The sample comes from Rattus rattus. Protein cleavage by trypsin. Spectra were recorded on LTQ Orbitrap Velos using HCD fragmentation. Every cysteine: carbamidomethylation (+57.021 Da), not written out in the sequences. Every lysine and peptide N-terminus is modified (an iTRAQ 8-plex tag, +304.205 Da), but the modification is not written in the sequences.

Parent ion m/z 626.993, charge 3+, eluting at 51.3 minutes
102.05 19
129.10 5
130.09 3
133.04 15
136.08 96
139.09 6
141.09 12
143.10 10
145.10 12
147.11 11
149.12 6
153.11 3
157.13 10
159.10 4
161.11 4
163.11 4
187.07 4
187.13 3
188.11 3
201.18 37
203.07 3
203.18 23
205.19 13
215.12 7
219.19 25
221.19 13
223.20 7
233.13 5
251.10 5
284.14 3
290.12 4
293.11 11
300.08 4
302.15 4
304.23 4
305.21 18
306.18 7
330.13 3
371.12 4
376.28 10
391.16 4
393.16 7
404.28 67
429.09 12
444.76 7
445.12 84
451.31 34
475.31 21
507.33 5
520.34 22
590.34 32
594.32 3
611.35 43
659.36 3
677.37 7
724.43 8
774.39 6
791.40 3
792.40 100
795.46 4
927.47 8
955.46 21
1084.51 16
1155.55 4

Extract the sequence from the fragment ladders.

Neutral mass 1877.957 Da (precursor m/z 626.993, 3+).

y series, read from the C-terminus, beginning at water plus a proton (19.018):
y1 451.31: +432.29 = K(+304.21)
y2 611.35: +160.04 = C(+57.02)
y3 724.43: +113.08 = L/I
y4 795.46: +71.03 = A
Subtracting the last y ion from MH+: 1083.50 = unidentified residues

b series from the N-terminal end, starting value H+ (1.007):
b1 404.28: +403.27 = V with the terminal +304.21
b2 475.31: +71.03 = A
b3 590.34: +115.03 = D
b4 677.37: +87.03 = S
b5 792.40: +115.03 = D
b6 955.46: +163.06 = Y
b7 1084.51: +129.05 = E
b8 1155.55: +71.04 = A
Last b -> MH+ - H2O (whole peptide): 705.40 = unidentified residues

Result: VADSDYEAICK, 1877.965 Da (calculated). Caveat: nothing in these steps tells L from I.

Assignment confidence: 99%
Peak identities:
- 102.05: imm. E
- 133.04: imm. C(cam)
- 136.08: imm. Y
- 187.07: internal AD
- 203.07: internal DS
- 293.11: internal YE
- 305.21: whole tag
- 306.18: y2++
- 376.28: a1
- 404.28: b1
- 451.31: y1
- 475.31: b2
- 590.34: b3
- 594.32: y2-NH3
- 611.35: y2
- 659.36: b4-H2O
- 677.37: b4
- 724.43: y3
- 774.39: b5-H2O
- 792.40: b5
- 795.46: y4
- 927.47: a6
- 955.46: b6
- 1084.51: b7
- 1155.55: b8